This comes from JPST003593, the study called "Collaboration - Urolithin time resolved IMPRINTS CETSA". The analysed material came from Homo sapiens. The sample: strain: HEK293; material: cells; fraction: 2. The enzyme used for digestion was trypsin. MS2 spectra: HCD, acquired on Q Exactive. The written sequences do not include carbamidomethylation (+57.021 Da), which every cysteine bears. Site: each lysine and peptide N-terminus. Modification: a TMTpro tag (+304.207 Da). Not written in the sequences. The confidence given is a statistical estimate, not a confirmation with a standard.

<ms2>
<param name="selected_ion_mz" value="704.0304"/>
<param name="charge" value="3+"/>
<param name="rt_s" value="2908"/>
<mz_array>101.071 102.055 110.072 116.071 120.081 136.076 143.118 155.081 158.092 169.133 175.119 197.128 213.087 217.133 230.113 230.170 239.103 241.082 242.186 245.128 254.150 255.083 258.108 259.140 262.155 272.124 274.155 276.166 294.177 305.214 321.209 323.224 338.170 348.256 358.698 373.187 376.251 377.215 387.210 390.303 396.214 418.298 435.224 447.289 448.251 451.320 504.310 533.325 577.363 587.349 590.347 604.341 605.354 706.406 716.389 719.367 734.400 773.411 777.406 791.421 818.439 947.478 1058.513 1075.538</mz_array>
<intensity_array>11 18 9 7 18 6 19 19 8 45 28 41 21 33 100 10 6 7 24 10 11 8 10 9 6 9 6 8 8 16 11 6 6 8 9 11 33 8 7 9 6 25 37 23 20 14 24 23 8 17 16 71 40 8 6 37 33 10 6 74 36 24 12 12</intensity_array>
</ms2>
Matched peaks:
ion	m/z
y1	175.119
y2	276.166
y3	377.215
y4	448.251
y6	604.341
y7	719.367
y8	818.439
y9	947.478
y10	1075.538
b1	376.251
b2	447.289
b3	504.310
b4	605.354
b5	734.400
b6	791.421
y1-NH3	158.092
y2-NH3	259.140
y10-NH3	1058.513
b4-H2O	587.349
b5-H2O	716.389
b6-H2O	773.411
a1	348.256
a4	577.363
a5	706.406
internal-GP	155.081
internal-PF-CO	217.133
internal-AGT	230.113
internal-PF	245.128
internal-QE	258.108
internal-VDG	272.124
internal-PFQ	373.187
Imm-Q	101.071
Imm-E	102.055
Imm-F	120.081
intact tag	305.214
Assignment: AAGTEGPFQEVDGVATTR
Assignment confidence: almost certain
Alternatives: -
Mods: only the fixed ones; Theoretical neutral mass: 2109.0663 Da; Mass error: +1.5 ppm; Explained intensity: 67%; Backbone bonds with an ion: 15 of 17; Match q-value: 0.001; Protein: Receptor-type tyrosine-protein phosphatase F (PTPRF, P10586); Protein's organism: Homo sapiens; Residues the ladder does not order: P7-F8, G13-V14